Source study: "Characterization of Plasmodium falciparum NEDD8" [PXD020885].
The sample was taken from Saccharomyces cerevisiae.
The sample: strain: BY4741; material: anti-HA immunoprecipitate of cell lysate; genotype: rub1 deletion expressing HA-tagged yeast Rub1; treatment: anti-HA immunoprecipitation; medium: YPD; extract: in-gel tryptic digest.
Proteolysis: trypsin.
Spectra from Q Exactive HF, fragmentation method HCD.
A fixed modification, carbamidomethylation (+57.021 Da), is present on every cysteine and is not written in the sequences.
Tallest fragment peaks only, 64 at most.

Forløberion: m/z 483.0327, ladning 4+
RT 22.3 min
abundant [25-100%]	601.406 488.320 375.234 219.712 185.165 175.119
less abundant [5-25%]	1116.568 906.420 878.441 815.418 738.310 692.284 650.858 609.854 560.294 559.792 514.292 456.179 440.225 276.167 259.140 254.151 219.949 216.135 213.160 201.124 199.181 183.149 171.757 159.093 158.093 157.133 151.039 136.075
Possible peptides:
* LVSKYRPNCPIILVTR 90%
Elemental formula: C87H149N25O22S | Calculated mass: 1928.1030 Da | Error: -0.7 ppm | Bond coverage: 7 of 15 | Taxon: Saccharomyces cerevisiae | Stretches of unproven order: L1-V2, S3-C9, P10-I11
Ion assignments:
m/z 175.119: y1
m/z 276.167: y2
m/z 375.234: y3
m/z 488.320: y4
m/z 601.406: y5
m/z 213.160: b2
m/z 559.792: b9^2
m/z 158.093: y1-17
m/z 259.140: y2-17
m/z 185.165: a2
m/z 201.124: int(VT)
m/z 216.135: int(SK)
m/z 136.075: imm(Y)
m/z 560.294: b9^2 iso1